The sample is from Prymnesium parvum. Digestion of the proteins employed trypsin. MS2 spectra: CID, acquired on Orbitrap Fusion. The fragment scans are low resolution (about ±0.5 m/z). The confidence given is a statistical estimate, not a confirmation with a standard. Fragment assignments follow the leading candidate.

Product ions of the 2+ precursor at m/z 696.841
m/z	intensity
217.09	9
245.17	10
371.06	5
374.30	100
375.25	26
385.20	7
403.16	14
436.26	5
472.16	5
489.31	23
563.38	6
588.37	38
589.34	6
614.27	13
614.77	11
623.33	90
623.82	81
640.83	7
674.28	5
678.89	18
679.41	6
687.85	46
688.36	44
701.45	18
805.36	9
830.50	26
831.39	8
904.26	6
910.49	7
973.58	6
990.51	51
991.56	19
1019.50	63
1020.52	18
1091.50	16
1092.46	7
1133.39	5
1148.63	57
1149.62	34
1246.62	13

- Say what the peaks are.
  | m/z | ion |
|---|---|
| 374.30 | y4 |
| 623.33 | y12^2+ |
| 1019.50 | b9 |
| 1148.63 | y11 |
| 990.51 | y9 |
| 687.85 | p-18^2+ |
| 588.37 | y6 |
| 1149.62 | y11 isotope |
| 830.50 | y8 |
| 489.31 | y5 |
| 991.56 | y9 isotope |
| 1020.52 | b9 isotope |
| 701.45 | y7 |
| 1091.50 | y10 |
| 403.16 | b4 |
| 614.27 | y12-18^2+ |
| 1246.62 | b12 |
| 245.17 | b2 |
| 217.09 | a2 |
| 805.36 | b7 |
| 831.39 | y8 isotope |
| 1092.46 | y10 isotope |
| 385.20 | b4-18 |
| 589.34 | y6 isotope |
| 973.58 | y9-17 |
| 563.38 | b5 |
| 1133.39 | b11 |
| 472.16 | y5-17 |
| 674.28 | b6-18 |

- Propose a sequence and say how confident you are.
  FPGTC[+57.0215]EIVDGGLK
Reliability: very strong, 99%

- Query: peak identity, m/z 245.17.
  m/z 245.17: b2, the first 2 residues (FP), charge 1+.

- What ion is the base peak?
  m/z 374.30 is identified as y4, representing the last 4 residues (GGLK), charge 1+.

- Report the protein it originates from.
  Glyceraldehyde-3-phosphate dehydrogenase (GapC-I, X2DAR9), residues 99 to 111; it is shared, with other genes numbering 1.